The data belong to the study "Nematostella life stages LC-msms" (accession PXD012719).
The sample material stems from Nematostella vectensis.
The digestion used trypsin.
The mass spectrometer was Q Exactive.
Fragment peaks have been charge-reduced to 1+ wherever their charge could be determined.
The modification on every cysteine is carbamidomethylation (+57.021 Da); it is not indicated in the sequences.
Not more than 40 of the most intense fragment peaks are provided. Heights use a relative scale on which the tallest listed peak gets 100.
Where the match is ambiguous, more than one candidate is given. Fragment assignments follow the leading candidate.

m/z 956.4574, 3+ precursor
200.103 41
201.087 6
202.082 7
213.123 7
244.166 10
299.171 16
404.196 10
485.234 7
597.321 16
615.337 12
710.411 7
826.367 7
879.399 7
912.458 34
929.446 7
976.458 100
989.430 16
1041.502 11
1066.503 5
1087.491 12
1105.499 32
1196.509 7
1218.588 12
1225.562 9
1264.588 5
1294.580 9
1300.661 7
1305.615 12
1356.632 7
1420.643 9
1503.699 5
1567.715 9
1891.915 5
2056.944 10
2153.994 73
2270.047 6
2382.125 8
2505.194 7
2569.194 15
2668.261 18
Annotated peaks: y2 244.166, y3 404.196, y7 879.399, y8 976.458, y9 1105.499, y10 1218.588, y11 1305.615, y12 1420.643, y13 1567.715, y19 2270.047, y22 2569.194, y23 2668.261, b2 200.103, b3 299.171, b5 485.234, b12 1300.661, b17 1891.915, y8-64 912.458, y9-64 1041.502, y9-18 1087.491, y22-64 2505.194
Assignment: AQVADINTMDKLFDSIEPNTM(ox)LCPK (prob. 99%)
PTMs: oxidation on M21
Elemental formula: C122H199N31O42S3
Mass error: -1.6 ppm
Intensity explained: 63%
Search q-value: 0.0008
Species: Nematostella vectensis
Precursor neutral mass: 2866.350 Da
Residues whose order the peaks leave open: A1-Q2, A4-D5, N7-L12, N19-L22, P24-K25